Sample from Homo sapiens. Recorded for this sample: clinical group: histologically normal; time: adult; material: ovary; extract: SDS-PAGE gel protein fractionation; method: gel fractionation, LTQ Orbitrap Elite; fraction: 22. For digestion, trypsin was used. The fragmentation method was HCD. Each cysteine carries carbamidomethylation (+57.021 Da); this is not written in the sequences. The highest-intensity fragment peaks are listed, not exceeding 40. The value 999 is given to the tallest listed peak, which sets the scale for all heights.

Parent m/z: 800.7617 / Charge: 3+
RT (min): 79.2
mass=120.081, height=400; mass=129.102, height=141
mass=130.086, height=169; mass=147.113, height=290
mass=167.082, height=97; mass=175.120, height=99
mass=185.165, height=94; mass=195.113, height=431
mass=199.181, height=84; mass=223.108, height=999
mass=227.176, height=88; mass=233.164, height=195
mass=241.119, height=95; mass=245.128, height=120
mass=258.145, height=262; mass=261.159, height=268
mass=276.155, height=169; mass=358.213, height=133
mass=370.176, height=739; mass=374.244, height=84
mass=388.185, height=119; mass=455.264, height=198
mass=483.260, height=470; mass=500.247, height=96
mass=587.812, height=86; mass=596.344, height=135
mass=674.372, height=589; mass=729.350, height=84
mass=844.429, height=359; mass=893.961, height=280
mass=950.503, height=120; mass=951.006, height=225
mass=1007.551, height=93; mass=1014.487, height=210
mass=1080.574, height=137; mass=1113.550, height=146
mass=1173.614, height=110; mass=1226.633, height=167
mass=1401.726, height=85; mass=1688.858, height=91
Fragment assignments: b2-H2O (223.108) | b3-H2O (370.176) | y6 (674.372) | b4-H2O (483.260) | imm. F (120.081) | y15²⁺ (844.429) | y1 (147.113) | y16²⁺ (893.961) | int FL (261.159) | y2-H2O (258.145) | y17²⁺ iso1 (951.006) | int FL-CO (233.164) | y2 (276.155) | y1-NH3 (130.086) | y1-H2O (129.102) | y19²⁺ (1080.574) | b5-H2O (596.344) | int PFL (358.213) | int PF (245.128) | y17²⁺ (950.503) | b3 (388.185) | y10 (1173.614) | int DLRD (500.247) | b2 (241.119) | int LL (227.176) | y12 (1401.726) | int FLL (374.244) | int LL-CO (199.181)
Suggested sequence: [Acetyl]-TPFLLVGTQIDLRDDPSTIEK
Match confidence: high
Next best: none found
Molecular formula: C107H174N26O36; Theoretical neutral mass: 2399.2584 Da; Error: +2.0 ppm; Share of listed intensity explained: 79%; Cleavages seen: 10 of 20; Taxon: Homo sapiens